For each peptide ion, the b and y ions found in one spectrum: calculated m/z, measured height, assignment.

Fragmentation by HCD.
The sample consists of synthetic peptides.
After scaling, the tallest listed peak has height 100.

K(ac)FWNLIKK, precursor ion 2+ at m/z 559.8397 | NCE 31
147.113:24 y1,
275.208:40 y2,
318.181:32 b2,
388.292:11 y3,
474.787:4 y7^2,
501.376:9 y4,
504.261:13 b3,
615.419:23 y5,
618.303:9 b4,
731.388:29 b5,
801.498:100 y6,
844.472:7 b6,
948.567:41 y7,
972.567:1 b7

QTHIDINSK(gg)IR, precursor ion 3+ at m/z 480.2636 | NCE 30
175.119:31 y1,
230.114:2 b2,
265.674:1 y3^2,
288.203:74 y2,
298.145:8 b5^2,
309.190:14 y4^2,
354.687:1 b6^2,
367.172:13 b3,
411.709:2 b7^2,
422.754:3 y6^2,
530.341:36 y3,
595.283:40 b5,
605.339:12 y9^2,
617.373:100 y4,
655.862:3 y10^2,
708.367:19 b6,
731.416:57 y5,
822.410:5 b7,
844.500:7 y6,
959.527:9 y7,
1072.611:4 y8

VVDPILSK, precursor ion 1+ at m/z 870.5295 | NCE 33
147.113:7 y1,
199.144:4 b2,
234.145:16 y2,
314.171:17 b3,
347.229:40 y3,
411.224:22 b4,
460.313:4 y4,
524.308:18 b5,
557.366:100 y5,
637.392:11 b6,
672.393:14 y6,
724.424:4 b7,
771.461:4 y7

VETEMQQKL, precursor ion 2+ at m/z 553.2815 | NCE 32
132.102:13 y1,
229.118:94 b2,
260.197:27 y2,
388.255:27 y3,
647.354:40 y5,
877.445:100 y7,
1006.487:25 y8

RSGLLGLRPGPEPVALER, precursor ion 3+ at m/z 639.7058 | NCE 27
175.119:75 y1,
342.706:4 y6^2,
414.246:3 b4,
427.272:75 b8^2,
455.753:6 y8^2,
504.309:7 b10^2,
527.330:5 b5,
532.790:33 y10^2,
584.352:7 b6,
610.841:4 y11^2,
617.357:83 b12^2,
684.404:51 y6,
695.894:4 y13^2,
697.436:6 b7,
715.417:13 b14^2,
750.936:34 b15^2,
752.436:3 y14^2,
807.478:21 b16^2,
808.978:3 y15^2,
837.489:10 y16^2,
871.999:100 b17^2,
881.005:36 y17^2,
910.499:8 y8,
967.521:3 y9,
1064.573:44 y10

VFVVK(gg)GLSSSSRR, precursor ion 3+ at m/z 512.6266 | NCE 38
175.119:16 y1,
247.144:38 b2,
340.178:3 y6^2,
346.213:5 b3,
425.230:22 y8^2,
546.299:41 y9^2,
592.316:2 y5,
595.834:73 y10^2,
645.368:100 y11^2,
679.348:4 y6,
718.902:48 y12^2,
792.432:1 y7,
849.454:8 y8,
1091.592:2 y9

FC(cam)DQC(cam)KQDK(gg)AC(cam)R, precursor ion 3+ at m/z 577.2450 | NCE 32
175.119:5 y1,
308.106:16 b2,
335.150:12 y2,
406.187:22 y3,
510.256:15 y7^2,
590.271:17 y8^2,
648.325:16 y4,
654.301:12 y9^2,
711.814:95 y10^2,
763.352:23 y5,
791.830:100 y11^2,
891.410:25 y6,
1179.536:10 y8

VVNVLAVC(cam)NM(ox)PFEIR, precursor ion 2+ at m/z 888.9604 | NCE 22
175.119:19 y1,
199.144:5 b2,
288.203:23 y2,
313.187:36 b3,
412.255:49 b4,
417.246:13 y3,
525.340:28 b5,
591.276:5 y9^2,
596.377:48 b6,
661.367:53 y5,
683.336:5 y11^2,
695.445:29 b7,
732.871:4 y12^2,
789.892:14 y13^2,
808.402:12 y6,
855.476:9 b8,
922.445:18 y7,
969.519:4 b9,
1082.476:97 y8,
1116.554:29 b10,
1181.544:64 y9,
1252.581:100 y10,
1365.665:54 y11,
1464.734:7 y12,
1489.718:6 b13,
1578.777:5 y13,
1602.802:8 b14

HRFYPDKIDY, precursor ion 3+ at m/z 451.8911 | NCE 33
147.587:18 b2^2,
182.081:79 y1,
221.121:24 b3^2,
294.167:42 b2,
297.108:38 y2,
302.653:40 b4^2,
351.180:8 b5^2,
375.687:16 y6^2,
408.693:57 b6^2,
410.192:3 y3,
441.236:31 b3,
457.219:2 y7^2,
472.741:73 b7^2,
529.283:36 b8^2,
530.753:4 y8^2,
538.287:10 y4,
586.796:30 b9^2,
604.299:100 b4,
608.803:3 y9^2,
653.314:15 y5,
701.352:4 b5,
750.367:30 y6,
816.379:91 b6,
944.474:23 b7,
1060.499:1 y8

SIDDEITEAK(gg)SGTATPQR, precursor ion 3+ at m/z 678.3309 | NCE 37
175.119:17 y1,
201.123:25 b2,
303.178:2 y2,
316.150:7 b3,
400.230:48 y3,
431.177:6 b4,
501.278:20 y4,
530.281:4 y9^2,
560.220:6 b5,
565.799:2 y10^2,
572.315:21 y5,
673.363:15 y6,
680.844:3 y12^2,
730.384:56 y7,
817.416:100 y8,
1059.554:35 y9,
1130.591:34 y10,
1259.634:20 y11,
1360.682:24 y12

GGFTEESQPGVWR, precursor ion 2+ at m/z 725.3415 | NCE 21
175.119:4 y1,
262.119:5 b3,
361.198:26 y2,
363.166:9 b4,
460.267:2 y3,
492.209:8 b5,
517.288:3 y4,
594.786:10 y10^2,
614.341:100 y5,
621.251:11 b6,
668.320:4 y11^2,
708.284:8 b7,
742.399:13 y6,
829.432:25 y7,
836.342:29 b8,
958.474:20 y8,
1087.517:12 y9,
1089.485:10 b11,
1188.564:5 y10,
1275.564:2 b12